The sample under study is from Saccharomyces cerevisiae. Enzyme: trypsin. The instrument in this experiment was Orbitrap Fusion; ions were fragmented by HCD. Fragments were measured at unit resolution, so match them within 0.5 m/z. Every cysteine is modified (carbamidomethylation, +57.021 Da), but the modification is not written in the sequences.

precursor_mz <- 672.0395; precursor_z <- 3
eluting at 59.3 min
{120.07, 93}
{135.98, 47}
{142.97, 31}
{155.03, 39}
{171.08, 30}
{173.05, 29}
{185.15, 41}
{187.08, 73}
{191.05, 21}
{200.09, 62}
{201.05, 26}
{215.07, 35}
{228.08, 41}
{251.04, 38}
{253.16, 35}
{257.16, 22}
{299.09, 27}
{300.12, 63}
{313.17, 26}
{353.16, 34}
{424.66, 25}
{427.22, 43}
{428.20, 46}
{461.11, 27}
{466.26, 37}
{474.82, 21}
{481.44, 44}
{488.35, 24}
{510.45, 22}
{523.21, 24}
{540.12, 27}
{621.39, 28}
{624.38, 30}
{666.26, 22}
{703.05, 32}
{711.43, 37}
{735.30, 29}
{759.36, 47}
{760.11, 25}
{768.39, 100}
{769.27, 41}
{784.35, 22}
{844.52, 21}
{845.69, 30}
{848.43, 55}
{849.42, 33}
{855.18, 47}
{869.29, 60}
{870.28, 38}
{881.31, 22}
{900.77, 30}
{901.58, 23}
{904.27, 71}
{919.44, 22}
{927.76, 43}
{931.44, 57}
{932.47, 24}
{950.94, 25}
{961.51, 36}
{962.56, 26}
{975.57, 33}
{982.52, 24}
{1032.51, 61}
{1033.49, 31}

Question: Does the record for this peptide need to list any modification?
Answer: Yes. What should be reported: a heavy SILAC label on R3 and a heavy SILAC label on R19.

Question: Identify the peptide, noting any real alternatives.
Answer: NER(+10.01)PDIIIAITGGGMIPAR(+10.01) [confident, 99%]

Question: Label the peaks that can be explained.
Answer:
* 185.15 = y1+
* 299.09 = y5++
* 353.16 = y3+
* 424.66 = b7++
* 466.26 = y4+
* 481.44 = b8++
* 666.26 = precursor-H2O+++
* 711.43 = y7+
* 735.30 = b6+
* 768.39 = y8+
* 769.27 = y8+ M+1
* 848.43 = b7+
* 849.42 = b7+ M+1
* 950.94 = y18++
* 961.51 = b8+
* 962.56 = b8+ M+1
* 982.52 = y10+
* 1032.51 = b9+
* 1033.49 = b9+ M+1

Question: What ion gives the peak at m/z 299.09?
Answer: The peak at m/z 299.09 is assigned to y5++, which represents the last 5 residues (MIPAR), charge 2+.

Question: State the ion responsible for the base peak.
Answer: What appears at m/z 768.39 is y8+, namely the last 8 residues (GGGMIPAR), charge 1+.